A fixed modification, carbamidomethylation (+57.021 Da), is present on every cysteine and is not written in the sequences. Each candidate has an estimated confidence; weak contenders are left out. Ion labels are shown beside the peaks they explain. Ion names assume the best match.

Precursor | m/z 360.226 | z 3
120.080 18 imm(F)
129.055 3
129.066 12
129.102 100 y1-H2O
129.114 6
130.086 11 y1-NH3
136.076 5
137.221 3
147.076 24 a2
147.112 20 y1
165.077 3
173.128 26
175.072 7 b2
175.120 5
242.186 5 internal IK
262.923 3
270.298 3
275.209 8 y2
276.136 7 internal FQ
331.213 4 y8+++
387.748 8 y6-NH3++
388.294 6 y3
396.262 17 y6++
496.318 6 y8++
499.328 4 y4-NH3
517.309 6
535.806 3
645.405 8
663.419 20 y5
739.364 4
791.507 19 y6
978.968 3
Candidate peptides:
1. SSIKFQLKK [0.99]
Modifications: none; Matched intensity: 75%; Measured neutral mass: 1077.656 Da

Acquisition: Enzymatic digestion was performed using trypsin. The technique used to fragment the peptides was HCD.